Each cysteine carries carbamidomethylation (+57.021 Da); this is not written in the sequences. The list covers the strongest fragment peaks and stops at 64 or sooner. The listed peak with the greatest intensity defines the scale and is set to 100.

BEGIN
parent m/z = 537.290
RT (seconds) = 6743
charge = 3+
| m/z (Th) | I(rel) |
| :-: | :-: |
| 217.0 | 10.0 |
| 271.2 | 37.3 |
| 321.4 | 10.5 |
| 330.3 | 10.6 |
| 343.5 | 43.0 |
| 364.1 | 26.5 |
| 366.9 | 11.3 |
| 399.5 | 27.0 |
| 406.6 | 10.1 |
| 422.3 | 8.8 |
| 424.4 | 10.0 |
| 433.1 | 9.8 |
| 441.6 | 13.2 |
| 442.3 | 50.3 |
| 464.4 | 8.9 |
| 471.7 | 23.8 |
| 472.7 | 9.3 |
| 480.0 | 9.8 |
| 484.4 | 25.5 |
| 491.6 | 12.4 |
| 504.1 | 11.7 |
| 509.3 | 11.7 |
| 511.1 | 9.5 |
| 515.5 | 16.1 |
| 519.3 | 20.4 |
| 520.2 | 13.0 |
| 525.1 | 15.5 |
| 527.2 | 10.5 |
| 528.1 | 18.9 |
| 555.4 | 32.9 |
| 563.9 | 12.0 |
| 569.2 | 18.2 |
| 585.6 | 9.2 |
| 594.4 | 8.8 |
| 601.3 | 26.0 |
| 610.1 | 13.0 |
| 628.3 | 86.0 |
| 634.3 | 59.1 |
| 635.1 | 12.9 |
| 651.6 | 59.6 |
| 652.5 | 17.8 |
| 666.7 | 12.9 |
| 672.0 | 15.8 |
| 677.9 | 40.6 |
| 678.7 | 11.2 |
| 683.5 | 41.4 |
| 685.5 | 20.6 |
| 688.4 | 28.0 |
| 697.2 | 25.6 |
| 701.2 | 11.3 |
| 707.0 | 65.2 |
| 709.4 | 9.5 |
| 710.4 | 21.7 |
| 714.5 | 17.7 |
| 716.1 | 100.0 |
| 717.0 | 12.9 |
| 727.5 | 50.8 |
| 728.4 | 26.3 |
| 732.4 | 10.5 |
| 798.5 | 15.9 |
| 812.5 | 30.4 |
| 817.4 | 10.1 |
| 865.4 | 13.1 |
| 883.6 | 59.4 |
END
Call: TDLINAVAEQADLTK(+8) (99%)
Elemental formula: C62[13C]6H116N16[15N]2O26
Monoisotopic mass: 1608.8450 Da
Explained intensity: 32%
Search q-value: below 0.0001
Organism: Staphylococcus aureus
Identified fragments: {"b2": 217.0, "b3": 330.3, "y8++": 442.3, "b9++": 464.4, "y4": 484.4, "y5": 555.4, "b11++": 563.9, "b6": 628.3, "b13++": 677.9, "y6": 683.5, "b7-H2O": 709.4, "b7": 727.5, "b8": 798.5, "y7": 812.5, "y8": 883.6}

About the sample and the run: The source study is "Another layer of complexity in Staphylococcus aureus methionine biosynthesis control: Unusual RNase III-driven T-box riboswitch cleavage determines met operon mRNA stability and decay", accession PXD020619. Sampled organism(s): Staphylococcus aureus subsp. aureus str. Newman. Digest: trypsin. The experiment used CID for fragmentation. MS2 resolution: low (0.5 m/z tolerance).